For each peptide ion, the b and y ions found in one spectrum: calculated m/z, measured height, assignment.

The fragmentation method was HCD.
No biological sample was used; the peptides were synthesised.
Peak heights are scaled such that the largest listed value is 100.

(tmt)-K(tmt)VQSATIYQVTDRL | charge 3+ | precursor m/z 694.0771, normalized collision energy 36
m/z:288.2030, rel:72, assignment:y2
m/z:294.2177, rel:18, assignment:b1++
m/z:343.7519, rel:20, assignment:b2++
m/z:403.2299, rel:4, assignment:y3
m/z:407.7812, rel:54, assignment:b3++
m/z:451.2972, rel:44, assignment:b4++
m/z:486.8158, rel:64, assignment:b5++
m/z:504.2776, rel:17, assignment:y4
m/z:537.3396, rel:100, assignment:b6++
m/z:587.4281, rel:6, assignment:b1
m/z:593.8817, rel:84, assignment:b7++
m/z:603.3461, rel:21, assignment:y5
m/z:675.4133, rel:47, assignment:b8++
m/z:731.4046, rel:24, assignment:y6
m/z:739.4426, rel:49, assignment:b9++
m/z:788.9768, rel:8, assignment:b10++
m/z:894.4680, rel:51, assignment:y7
m/z:897.0141, rel:14, assignment:b12++
m/z:901.5871, rel:7, assignment:b4
m/z:1007.5520, rel:11, assignment:y8
m/z:1073.6719, rel:10, assignment:b6
m/z:1108.5997, rel:19, assignment:y9
m/z:1179.6368, rel:12, assignment:y10
m/z:1186.7560, rel:5, assignment:b7
m/z:1266.6688, rel:18, assignment:y11
m/z:1394.7274, rel:5, assignment:y12
m/z:1493.7958, rel:6, assignment:y13

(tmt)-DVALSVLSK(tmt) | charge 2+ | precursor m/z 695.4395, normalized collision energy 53
m/z:345.1971, rel:100, assignment:b1
m/z:376.2757, rel:9, assignment:y1
m/z:444.2656, rel:34, assignment:b2
m/z:463.3078, rel:9, assignment:y2
m/z:515.3027, rel:33, assignment:b3
m/z:576.3918, rel:4, assignment:y3
m/z:628.3867, rel:10, assignment:b4
m/z:715.4188, rel:7, assignment:b5
m/z:762.4922, rel:1, assignment:y5

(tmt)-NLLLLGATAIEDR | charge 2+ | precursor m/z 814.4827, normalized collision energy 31
m/z:175.1190, rel:100, assignment:y1
m/z:290.1459, rel:52, assignment:y2
m/z:344.2131, rel:63, assignment:b1
m/z:419.1885, rel:11, assignment:y3
m/z:457.2972, rel:83, assignment:b2
m/z:570.3813, rel:87, assignment:b3
m/z:603.3097, rel:7, assignment:y5
m/z:683.4653, rel:83, assignment:b4
m/z:704.3574, rel:12, assignment:y6
m/z:775.3945, rel:10, assignment:y7
m/z:796.5494, rel:55, assignment:b5
m/z:832.4159, rel:65, assignment:y8
m/z:853.5709, rel:21, assignment:b6
m/z:924.6080, rel:18, assignment:b7
m/z:945.5000, rel:48, assignment:y9
m/z:1025.6556, rel:6, assignment:b8
m/z:1058.5841, rel:44, assignment:y10
m/z:1096.6927, rel:6, assignment:b9
m/z:1171.6681, rel:27, assignment:y11
m/z:1209.7769, rel:5, assignment:b10
m/z:1284.7522, rel:12, assignment:y12
m/z:1453.8463, rel:10, assignment:b12